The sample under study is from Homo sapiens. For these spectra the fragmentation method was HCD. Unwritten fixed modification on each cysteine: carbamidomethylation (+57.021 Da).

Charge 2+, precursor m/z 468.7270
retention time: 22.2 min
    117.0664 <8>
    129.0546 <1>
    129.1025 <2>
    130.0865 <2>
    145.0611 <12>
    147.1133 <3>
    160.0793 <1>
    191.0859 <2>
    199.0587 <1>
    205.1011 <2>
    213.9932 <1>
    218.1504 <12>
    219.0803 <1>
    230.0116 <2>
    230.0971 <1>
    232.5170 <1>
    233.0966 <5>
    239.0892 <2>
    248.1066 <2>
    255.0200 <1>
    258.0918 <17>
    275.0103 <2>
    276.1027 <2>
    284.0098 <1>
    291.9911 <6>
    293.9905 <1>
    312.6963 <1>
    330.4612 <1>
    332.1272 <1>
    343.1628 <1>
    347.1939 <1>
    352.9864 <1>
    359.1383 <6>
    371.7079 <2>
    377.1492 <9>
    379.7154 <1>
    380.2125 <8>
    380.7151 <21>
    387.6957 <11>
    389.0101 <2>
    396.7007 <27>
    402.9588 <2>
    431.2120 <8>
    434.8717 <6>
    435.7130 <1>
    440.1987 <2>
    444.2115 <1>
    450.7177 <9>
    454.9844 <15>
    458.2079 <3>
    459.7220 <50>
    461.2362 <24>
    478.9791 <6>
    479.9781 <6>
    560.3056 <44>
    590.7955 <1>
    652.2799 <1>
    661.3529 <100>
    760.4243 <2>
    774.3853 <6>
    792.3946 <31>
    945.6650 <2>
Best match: GSMTVNEAK (0.99)
Theoretical neutral mass: 935.4382 Da
Precursor mass error: +1.3 ppm
From protein: Suppressor of cytokine signaling 2 (SOCS2, O14508)
Residues: 51-59
Organism: Homo sapiens
Residues whose order the peaks leave open: G1-S2
Assigned peaks:
* 117.0664 = a2
* 129.1025 = y1-H2O
* 130.0865 = y1-NH3
* 145.0611 = b2
* 147.1133 = y1
* 191.0859 = SM-CO internal
* 205.1011 = MT-CO internal
* 218.1504 = y2
* 219.0803 = SM internal
* 233.0966 = MT internal
* 248.1066 = a3
* 258.0918 = b3-H2O
* 276.1027 = b3
* 343.1628 = VNE internal
* 347.1939 = y3
* 359.1383 = b4-H2O
* 377.1492 = b4
* 387.6957 = y7-H2O^2
* 396.7007 = y7^2
* 431.2120 = y8-H2O^2
* 444.2115 = y4-NH3
* 458.2079 = b5-H2O
* 459.7220 = precursor-H2O^2
* 461.2362 = y4
* 560.3056 = y5
* 661.3529 = y6
* 774.3853 = y7-H2O
* 792.3946 = y7